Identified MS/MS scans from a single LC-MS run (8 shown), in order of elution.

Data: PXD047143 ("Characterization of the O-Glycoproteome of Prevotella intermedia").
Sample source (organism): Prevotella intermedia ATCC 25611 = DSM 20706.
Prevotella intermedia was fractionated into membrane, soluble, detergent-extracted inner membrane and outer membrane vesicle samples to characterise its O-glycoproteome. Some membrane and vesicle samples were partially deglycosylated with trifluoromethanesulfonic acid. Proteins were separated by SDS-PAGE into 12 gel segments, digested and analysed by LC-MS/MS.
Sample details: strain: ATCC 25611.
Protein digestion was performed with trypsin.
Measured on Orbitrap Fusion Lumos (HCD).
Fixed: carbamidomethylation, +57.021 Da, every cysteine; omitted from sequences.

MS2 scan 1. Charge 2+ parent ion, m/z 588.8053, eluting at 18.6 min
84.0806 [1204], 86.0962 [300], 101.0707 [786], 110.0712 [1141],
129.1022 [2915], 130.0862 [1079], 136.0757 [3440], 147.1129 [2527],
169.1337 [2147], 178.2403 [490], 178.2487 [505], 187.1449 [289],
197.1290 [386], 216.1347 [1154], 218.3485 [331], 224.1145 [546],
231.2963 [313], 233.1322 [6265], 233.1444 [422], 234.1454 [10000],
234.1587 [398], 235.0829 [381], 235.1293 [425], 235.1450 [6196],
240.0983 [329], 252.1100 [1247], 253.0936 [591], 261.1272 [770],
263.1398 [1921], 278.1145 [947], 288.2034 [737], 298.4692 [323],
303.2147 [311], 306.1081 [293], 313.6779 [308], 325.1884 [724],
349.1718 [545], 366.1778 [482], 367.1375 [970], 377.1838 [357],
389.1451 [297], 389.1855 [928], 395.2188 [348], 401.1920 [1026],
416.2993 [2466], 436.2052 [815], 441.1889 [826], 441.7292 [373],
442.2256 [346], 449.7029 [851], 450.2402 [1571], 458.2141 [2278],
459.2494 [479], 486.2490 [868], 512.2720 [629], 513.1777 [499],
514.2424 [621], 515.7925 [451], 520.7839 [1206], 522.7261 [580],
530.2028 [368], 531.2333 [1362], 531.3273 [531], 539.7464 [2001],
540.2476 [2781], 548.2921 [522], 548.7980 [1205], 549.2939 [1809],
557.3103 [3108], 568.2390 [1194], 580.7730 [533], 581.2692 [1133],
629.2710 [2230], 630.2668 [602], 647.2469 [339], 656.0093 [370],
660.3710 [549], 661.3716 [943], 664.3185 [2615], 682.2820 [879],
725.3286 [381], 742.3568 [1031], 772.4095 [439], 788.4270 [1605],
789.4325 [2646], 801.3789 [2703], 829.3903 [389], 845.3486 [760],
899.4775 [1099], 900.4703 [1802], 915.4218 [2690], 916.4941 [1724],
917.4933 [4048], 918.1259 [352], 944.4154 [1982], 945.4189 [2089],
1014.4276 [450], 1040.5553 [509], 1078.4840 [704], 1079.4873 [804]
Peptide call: M[Oxidation]IQQEDIRK, secure
Molecular formula: C48H85N15O17S
Error: -0.7 ppm
Backbone bonds with an ion: 7 of 8
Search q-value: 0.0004
Matched peaks:
y1: 147.1129
y2: 303.2147
y3: 416.2993
y4: 531.3273
y5: 660.3710
y6: 788.4270
y7: 916.4941
b2: 261.1272
b3: 389.1855
y1-18: 129.1022
y1-17: 130.0862
y7-17^2: 450.2402
b2-64: 197.1290
b3-64: 325.1884
a2: 233.1322
imm(K-17): 84.0806
imm(L/I): 86.0962
imm(Q): 101.0707

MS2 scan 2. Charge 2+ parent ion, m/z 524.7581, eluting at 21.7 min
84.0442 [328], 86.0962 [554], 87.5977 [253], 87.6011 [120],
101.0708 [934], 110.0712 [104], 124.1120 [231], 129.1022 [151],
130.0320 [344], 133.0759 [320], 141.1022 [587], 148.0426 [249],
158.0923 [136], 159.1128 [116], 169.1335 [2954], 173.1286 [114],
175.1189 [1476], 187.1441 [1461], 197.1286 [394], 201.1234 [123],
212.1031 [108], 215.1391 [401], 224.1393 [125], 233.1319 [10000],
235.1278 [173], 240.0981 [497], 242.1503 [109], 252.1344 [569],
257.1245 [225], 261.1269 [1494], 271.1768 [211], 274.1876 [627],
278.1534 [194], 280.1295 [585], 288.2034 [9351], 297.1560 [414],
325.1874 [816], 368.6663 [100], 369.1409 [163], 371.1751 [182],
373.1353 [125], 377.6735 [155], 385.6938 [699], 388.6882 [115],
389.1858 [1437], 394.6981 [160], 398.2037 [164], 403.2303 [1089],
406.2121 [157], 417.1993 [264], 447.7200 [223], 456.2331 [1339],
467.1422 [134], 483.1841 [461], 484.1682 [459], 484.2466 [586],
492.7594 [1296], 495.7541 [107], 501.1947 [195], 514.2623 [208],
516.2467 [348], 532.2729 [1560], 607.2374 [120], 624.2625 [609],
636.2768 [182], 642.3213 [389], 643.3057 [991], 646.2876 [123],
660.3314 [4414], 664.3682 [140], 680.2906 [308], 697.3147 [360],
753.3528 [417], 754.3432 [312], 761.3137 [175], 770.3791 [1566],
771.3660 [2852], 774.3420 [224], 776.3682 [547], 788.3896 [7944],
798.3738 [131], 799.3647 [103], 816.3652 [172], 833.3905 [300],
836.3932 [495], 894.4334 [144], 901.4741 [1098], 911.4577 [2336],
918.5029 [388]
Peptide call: M[Oxidation]IQQEDIR, secure
Molecular formula: C42H73N13O16S
Error: -0.2 ppm
Backbone bonds with an ion: 7 of 7
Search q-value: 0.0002
Matched peaks:
y1: 175.1189
y2: 288.2034
y3: 403.2303
y4: 532.2729
y5: 660.3314
y6: 788.3896
y6^2: 394.6981
y7: 901.4741
b2: 261.1269
b3: 389.1858
b5: 646.2876
b6: 761.3137
y1-17: 158.0923
y2-17: 271.1768
y4-18: 514.2623
y5-18: 642.3213
y5-17: 643.3057
y6-18: 770.3791
y6-17: 771.3660
y6-18^2: 385.6938
b2-64: 197.1286
b3-64: 325.1874
b3-18: 371.1751
b6-64: 697.3147
a2: 233.1319
parent-64^2: 492.7594
parent-17^2: 516.2467
IQ internal: 242.1503
QQ internal: 257.1245
QED internal: 373.1353
QQED internal: 501.1947
imm(E-18): 84.0442
imm(L/I): 86.0962
imm(Q): 101.0708

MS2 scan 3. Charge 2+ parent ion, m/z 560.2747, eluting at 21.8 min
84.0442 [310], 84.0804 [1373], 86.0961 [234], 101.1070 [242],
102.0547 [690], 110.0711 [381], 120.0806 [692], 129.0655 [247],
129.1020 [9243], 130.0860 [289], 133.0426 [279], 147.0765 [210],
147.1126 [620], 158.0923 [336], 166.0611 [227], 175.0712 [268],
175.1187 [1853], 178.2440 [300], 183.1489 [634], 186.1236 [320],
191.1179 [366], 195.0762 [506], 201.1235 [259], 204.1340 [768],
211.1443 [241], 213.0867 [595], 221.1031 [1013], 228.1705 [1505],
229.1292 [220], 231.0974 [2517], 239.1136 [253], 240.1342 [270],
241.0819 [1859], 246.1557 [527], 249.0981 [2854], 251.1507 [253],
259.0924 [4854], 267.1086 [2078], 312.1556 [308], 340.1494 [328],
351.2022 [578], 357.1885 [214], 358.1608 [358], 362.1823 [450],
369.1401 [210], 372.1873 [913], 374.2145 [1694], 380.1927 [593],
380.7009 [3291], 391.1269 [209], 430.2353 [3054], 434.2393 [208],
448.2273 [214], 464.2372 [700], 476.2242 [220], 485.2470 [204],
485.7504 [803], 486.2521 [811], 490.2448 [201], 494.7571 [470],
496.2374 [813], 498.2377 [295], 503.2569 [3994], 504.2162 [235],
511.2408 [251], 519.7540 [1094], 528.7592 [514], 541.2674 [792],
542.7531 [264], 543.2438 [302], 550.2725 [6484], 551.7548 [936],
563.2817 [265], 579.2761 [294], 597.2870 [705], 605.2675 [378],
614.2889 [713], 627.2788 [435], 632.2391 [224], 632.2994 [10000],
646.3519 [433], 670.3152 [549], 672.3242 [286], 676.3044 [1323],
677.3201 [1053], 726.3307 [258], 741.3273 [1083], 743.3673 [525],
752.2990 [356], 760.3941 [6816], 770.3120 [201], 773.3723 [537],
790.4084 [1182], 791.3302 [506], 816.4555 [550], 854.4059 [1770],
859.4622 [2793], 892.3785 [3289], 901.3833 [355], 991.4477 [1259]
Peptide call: KVTDGEWER, probable
Molecular formula: C48H74N14O17
Error: -0.7 ppm
Backbone bonds with an ion: 6 of 8
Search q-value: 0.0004
From protein: RNA polymerase sigma-54 factor (rpoN, A0A2G8IA13)
Matched peaks:
y1: 175.1187
y3: 490.2448
y5: 676.3044
y6: 791.3302
y7: 892.3785
y8: 991.4477
b2: 228.1705
y1-17: 158.0923
b2-17: 211.1443
a1: 101.1070
imm(E-18): 84.0442
imm(K-17): 84.0804
imm(E): 102.0547
Another precursor seems to contribute: EHLNEM[Oxidation]FGK [z=2] - y1 147.1126, y2 204.1340, b2 267.1086, y3 351.2022, b3 380.1927, y4 498.2377, y5 627.2788, y6 741.3273, b6 770.3120, y7 854.4059

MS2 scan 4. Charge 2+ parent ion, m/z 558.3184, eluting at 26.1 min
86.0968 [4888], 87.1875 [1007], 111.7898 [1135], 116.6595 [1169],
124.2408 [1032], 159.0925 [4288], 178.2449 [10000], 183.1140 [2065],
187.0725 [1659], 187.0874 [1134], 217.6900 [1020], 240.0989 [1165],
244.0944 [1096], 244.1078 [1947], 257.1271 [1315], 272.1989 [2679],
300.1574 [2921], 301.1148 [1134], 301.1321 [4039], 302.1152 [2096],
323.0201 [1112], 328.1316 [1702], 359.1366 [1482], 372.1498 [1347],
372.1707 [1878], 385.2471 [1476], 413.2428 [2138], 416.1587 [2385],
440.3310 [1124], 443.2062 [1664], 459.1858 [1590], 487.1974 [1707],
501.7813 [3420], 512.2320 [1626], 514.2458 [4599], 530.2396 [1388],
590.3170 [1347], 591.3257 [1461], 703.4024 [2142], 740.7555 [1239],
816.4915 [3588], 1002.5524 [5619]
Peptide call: IDALLADKEK, probable
Molecular formula: C49H86N12O17
Error: -1.0 ppm
Backbone bonds with an ion: 4 of 9
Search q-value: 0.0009
From protein: Ribosome-recycling factor (frr, A0A0H5B560)
Matched peaks:
y5: 590.3170
y6: 703.4024
y7: 816.4915
y9: 1002.5524
y9^2: 501.7813
b3: 300.1574
b4: 413.2428
a4: 385.2471
imm(L/I): 86.0968

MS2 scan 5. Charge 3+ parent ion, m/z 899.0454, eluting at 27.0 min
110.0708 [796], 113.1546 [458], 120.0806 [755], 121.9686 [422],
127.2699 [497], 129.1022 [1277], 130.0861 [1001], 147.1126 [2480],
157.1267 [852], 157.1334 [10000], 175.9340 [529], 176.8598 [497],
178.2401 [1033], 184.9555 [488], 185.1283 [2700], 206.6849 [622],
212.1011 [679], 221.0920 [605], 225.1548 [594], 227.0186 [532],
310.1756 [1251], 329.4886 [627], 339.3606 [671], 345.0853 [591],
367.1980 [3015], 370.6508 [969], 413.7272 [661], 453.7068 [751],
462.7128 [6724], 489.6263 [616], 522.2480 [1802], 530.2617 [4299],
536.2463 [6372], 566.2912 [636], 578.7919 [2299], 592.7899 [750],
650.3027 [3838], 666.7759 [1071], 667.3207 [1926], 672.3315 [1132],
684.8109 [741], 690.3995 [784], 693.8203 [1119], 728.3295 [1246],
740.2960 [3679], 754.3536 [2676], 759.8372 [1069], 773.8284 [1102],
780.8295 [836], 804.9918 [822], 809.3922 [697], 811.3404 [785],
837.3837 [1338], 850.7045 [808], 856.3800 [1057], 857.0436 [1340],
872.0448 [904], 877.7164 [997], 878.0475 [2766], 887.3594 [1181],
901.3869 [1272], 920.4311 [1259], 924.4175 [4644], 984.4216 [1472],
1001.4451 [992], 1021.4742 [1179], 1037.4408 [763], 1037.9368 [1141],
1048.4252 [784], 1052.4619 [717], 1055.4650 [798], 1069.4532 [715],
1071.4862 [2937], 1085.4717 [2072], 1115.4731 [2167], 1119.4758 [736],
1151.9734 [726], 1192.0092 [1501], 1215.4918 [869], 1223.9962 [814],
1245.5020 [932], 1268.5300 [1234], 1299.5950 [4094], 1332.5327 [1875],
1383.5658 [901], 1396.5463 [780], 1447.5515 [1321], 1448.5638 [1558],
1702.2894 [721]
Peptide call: AISEDRHDFIDSCTM[Oxidation]M[Oxidation]SHYGYK, secure
Molecular formula: C113H167N31O40S3
Error: -0.2 ppm
Backbone bonds with an ion: 17 of 21
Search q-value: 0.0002
Matched peaks:
y1: 147.1126
y2: 310.1756
y3: 367.1980
y4: 530.2617
y5: 667.3207
y6: 754.3536
y7: 901.3869
y8: 1048.4252
y11: 1396.5463
b2: 185.1283
b6: 672.3315
b7: 809.3922
b8: 924.4175
b8^2: 462.7128
b9: 1071.4862
b9^2: 536.2463
b10^2: 592.7899
b11: 1299.5950
b11^2: 650.3027
b12^2: 693.8203
b13^2: 773.8284
y1-18: 129.1022
y1-17: 130.0861
y8-64: 984.4216
y9-64: 1085.4717
y10-64: 1245.5020
y11-64: 1332.5327
b8-18^2: 453.7068
b12-18^2: 684.8109
a2: 157.1334
parent-64^3: 877.7164
YG internal: 221.0920
imm(H): 110.0708
imm(F): 120.0806
parent-64^3+i: 878.0475

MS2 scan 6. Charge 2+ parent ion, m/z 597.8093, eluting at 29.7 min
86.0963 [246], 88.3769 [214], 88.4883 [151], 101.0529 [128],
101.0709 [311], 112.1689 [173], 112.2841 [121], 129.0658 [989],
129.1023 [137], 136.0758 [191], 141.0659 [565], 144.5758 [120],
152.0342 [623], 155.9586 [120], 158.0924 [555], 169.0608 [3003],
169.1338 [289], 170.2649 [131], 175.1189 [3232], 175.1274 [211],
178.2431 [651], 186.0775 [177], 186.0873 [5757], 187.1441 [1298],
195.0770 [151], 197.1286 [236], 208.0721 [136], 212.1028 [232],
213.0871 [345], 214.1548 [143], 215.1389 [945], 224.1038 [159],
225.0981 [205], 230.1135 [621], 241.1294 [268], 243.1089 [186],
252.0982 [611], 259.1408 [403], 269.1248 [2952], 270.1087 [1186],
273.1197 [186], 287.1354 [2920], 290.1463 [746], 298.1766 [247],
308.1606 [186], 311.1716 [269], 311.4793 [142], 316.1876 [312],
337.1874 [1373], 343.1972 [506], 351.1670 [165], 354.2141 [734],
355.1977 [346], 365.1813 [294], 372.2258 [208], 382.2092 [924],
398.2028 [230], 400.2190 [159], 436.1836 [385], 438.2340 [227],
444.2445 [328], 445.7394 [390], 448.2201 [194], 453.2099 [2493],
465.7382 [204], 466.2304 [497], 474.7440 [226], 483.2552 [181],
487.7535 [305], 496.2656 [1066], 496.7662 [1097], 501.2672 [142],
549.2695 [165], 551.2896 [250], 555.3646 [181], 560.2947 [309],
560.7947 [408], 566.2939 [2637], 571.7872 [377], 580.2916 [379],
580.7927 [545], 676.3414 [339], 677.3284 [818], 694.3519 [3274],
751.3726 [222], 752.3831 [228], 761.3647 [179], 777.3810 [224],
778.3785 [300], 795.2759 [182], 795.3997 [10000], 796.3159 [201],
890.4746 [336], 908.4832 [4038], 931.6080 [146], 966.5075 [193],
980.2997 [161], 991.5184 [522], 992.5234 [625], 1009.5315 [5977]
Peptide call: GQTLTQIYDR, secure
Molecular formula: C51H83N15O18
Error: -0.0 ppm
Backbone bonds with an ion: 8 of 9
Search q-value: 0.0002
Matched peaks:
y1: 175.1189
y2: 290.1463
y3: 453.2099
y4: 566.2939
y5: 694.3519
y6: 795.3997
y6^2: 398.2028
y7: 908.4832
y8: 1009.5315
b2: 186.0873
b3: 287.1354
b4: 400.2190
b5: 501.2672
y2-17: 273.1197
y3-17: 436.1836
y4-17: 549.2695
y5-18: 676.3414
y5-17: 677.3284
y6-17: 778.3785
y7-18: 890.4746
y7-18^2: 445.7394
y8-18: 991.5184
y8-18^2: 496.2656
y9-18^2: 560.2947
b2-17: 169.0608
b3-18: 269.1248
b3-17: 270.1087
b4-18: 382.2092
b5-18: 483.2552
a2: 158.0924
a3: 259.1408
a4: 372.2258
TL-28 internal: 187.1441
TL-18 internal: 197.1286
QT-18 internal: 212.1028
TL internal: 215.1389
QT internal: 230.1135
TLT-18 internal: 298.1766
TLT internal: 316.1876
QTL internal: 343.1972
QTLT internal: 444.2445
imm(L/I): 86.0963
imm(Q): 101.0709
imm(Y): 136.0758
y8-18^2+i: 496.7662
y9-18^2+i: 560.7947
y8-18+i: 992.5234

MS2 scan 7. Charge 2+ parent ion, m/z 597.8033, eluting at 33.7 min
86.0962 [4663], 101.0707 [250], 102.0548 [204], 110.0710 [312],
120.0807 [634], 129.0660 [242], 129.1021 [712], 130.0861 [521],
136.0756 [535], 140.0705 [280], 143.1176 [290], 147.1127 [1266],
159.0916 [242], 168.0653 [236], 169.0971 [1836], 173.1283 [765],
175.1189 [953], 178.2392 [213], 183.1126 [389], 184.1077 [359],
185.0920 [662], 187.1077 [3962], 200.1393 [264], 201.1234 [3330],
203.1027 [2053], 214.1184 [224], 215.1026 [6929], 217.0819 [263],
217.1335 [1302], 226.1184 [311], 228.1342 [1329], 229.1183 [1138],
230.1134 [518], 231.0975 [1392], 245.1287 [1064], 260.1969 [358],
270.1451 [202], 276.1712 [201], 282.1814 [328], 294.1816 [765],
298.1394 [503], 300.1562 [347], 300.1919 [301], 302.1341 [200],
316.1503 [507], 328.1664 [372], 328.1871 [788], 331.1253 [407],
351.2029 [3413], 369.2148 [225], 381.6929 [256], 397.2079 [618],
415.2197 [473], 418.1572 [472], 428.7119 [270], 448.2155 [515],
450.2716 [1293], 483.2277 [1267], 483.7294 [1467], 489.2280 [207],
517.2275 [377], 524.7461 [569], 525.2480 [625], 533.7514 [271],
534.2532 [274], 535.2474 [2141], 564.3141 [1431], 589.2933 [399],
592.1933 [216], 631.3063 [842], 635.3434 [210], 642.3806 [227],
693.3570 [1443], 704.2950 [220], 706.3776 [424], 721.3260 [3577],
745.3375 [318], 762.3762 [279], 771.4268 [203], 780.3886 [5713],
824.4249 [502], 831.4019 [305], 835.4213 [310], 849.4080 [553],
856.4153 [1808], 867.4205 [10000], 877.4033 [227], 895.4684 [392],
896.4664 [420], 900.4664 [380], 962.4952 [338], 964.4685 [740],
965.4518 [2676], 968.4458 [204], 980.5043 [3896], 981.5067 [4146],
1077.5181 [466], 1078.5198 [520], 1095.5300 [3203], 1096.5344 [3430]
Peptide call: VDLSSENVGFK, secure
Molecular formula: C52H83N13O19
Error: -0.6 ppm
Backbone bonds with an ion: 10 of 10
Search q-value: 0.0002
Matched peaks:
y1: 147.1127
y2: 294.1816
y3: 351.2029
y4: 450.2716
y5: 564.3141
y6: 693.3570
y7: 780.3886
y8: 867.4205
y9: 980.5043
y10: 1095.5300
b2: 215.1026
b3: 328.1871
b4: 415.2197
b7: 745.3375
y1-18: 129.1021
y1-17: 130.0861
y2-18: 276.1712
y7-18: 762.3762
y7-18^2: 381.6929
y8-18: 849.4080
y9-18: 962.4952
y10-18: 1077.5181
b4-18: 397.2079
a2: 187.1077
a3: 300.1919
parent-17^2: 589.2933
LS-28 internal: 173.1283
LS-18 internal: 183.1126
LS internal: 201.1234
NV internal: 214.1184
SE internal: 217.0819
DL internal: 229.1183
DLS-18 internal: 298.1394
DLS internal: 316.1503
SEN internal: 331.1253
SSEN internal: 418.1572
imm(L/I): 86.0962
imm(E): 102.0548
imm(F): 120.0807
y9+i: 981.5067
y10-18+i: 1078.5198
y10+i: 1096.5344
Another precursor seems to contribute: TEEEAM[Oxidation]DIIK [z=2] - b2 231.0975, y2 260.1969, y5 635.3434, y6 706.3776, y7 835.4213, y8 964.4685

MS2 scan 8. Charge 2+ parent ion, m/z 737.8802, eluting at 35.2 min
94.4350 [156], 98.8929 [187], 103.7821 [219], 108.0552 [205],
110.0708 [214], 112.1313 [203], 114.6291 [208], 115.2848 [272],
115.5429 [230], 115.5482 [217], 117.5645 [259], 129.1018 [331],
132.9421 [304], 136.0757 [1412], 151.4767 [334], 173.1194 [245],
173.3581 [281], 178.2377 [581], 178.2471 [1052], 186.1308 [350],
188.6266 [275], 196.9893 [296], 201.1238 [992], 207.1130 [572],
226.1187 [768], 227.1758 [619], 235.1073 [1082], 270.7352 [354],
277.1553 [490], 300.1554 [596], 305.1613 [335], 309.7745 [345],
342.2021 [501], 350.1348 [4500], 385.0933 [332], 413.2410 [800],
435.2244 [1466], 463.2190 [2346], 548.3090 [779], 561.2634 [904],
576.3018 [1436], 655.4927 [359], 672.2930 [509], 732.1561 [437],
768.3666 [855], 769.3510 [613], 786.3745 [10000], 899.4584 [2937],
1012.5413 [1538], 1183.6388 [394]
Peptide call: YADIIIPQGGDNAK, probable
Molecular formula: C65H103N17O22
Error: -0.3 ppm
Backbone bonds with an ion: 6 of 13
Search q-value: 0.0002
From protein: Uridine kinase (udk, A0A2G9IEV2)
Matched peaks:
y6: 561.2634
y8: 786.3745
y9: 899.4584
y10: 1012.5413
b2: 235.1073
b3: 350.1348
b4: 463.2190
b5: 576.3018
y1-18: 129.1018
y2-17: 201.1238
y7-17: 672.2930
y8-18: 768.3666
y8-17: 769.3510
a2: 207.1130
a4: 435.2244
a5: 548.3090
PQ internal: 226.1187
II internal: 227.1758
ADI internal: 300.1554
DII internal: 342.2021
ADII internal: 413.2410
imm(Y): 136.0757